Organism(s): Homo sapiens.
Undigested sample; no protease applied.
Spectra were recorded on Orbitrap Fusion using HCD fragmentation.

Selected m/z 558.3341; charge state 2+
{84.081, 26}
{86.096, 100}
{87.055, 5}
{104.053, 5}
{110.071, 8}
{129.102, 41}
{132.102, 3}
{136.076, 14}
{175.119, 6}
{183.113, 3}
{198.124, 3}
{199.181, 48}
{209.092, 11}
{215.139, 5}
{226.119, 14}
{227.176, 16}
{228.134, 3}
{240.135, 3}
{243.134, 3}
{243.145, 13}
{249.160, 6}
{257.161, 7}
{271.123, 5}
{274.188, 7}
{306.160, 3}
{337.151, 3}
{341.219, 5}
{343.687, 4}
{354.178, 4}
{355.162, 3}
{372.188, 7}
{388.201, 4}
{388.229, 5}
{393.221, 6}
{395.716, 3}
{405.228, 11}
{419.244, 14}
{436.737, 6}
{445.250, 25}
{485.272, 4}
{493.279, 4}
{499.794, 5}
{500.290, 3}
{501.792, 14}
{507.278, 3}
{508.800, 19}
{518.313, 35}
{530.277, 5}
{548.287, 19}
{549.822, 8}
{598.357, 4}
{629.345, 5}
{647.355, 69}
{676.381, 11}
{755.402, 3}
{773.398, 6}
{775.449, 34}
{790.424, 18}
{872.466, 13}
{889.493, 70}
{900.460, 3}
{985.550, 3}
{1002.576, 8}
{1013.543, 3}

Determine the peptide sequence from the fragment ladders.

The neutral mass calculated from the precursor m/z 558.3341 and charge 2+ is 1114.654 Da.

Reading from the C-terminal end, the y series starts at water plus a proton (19.018):
y2 274.188: +255.170 = a mass that would fit R + V
y3 405.228: +131.040 = M
y4 518.313: +113.085 = L/I
y5 647.355: +129.042 = E
y6 775.449: +128.094 = K
y7 889.493: +114.044 = N
y8 1002.576: +113.083 = L/I
MH+ exceeds the last y ion by 113.08, corresponding to L/I

We read the b series from the N-terminus, starting from a proton (1.007):
b2 227.176: +226.169 = perhaps L/I + L/I
b3 341.219: +114.043 = N
b5 598.357: +257.138 = a mass that would fit E + K, or R + T

That gives LLNKELM<255.170>; these steps do not settle the rest. Mass does not tell L from I, so L stands for either.

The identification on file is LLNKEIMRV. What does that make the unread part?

- RV: calculated 255.170, observed 255.170
Peptide mass: 1114.653 Da (calculated).

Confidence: confident
Fragment annotation: y2 = 274.19, y3 = 405.23, y4 = 518.31, y5 = 647.36, y6 = 775.45, y6++ = 388.23, y7 = 889.49, y7++ = 445.25, y8 = 1002.58, y8++ = 501.79, b2 = 227.18, b3 = 341.22, b5 = 598.36, b8++ = 499.79, y2-NH3 = 257.16, y3-NH3 = 388.20, y5-H2O = 629.35, y7-NH3 = 872.47, y7-NH3++ = 436.74, y8-NH3 = 985.55, y8-NH3++ = 493.28, a2 = 199.18, p-NH3++ = 549.82, EI-CO internal = 215.14, LN internal = 228.13, EI internal = 243.13, NK internal = 243.15, NKE-H2O internal = 354.18, NKE internal = 372.19, LNKE internal = 485.27, EIMR internal = 530.28, K-NH3 immonium = 84.08, L/I immonium = 86.10, N immonium = 87.06, M immonium = 104.05